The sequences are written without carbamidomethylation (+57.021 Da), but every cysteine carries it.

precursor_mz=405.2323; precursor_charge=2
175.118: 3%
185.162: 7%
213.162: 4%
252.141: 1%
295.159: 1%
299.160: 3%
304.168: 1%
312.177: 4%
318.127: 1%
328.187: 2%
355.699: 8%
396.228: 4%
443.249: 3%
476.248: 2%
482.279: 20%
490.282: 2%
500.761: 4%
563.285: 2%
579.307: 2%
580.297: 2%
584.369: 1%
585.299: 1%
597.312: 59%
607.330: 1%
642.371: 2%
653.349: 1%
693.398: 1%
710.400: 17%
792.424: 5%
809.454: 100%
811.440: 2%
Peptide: VLDGLHR, 99%
Modified residues: none | Formula: C35H60N12O10 | Intensity explained: 89% | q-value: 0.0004 | Residues the ladder does not order: G4-L5
Peak labels: 175.118 y_1, 312.177 y_2, 482.279 y_4, 597.312 y_5, 299.160 y_5(2+), 710.400 y_6, 355.699 y_6(2+), 213.162 b_2, 328.187 b_3, 295.159 y_2-NH3, 579.307 y_5-H2O, 580.297 y_5-NH3, 185.162 a_2, 396.228 precursor-H2O(2+), 809.454 precursor

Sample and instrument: Digestion protease: trypsin.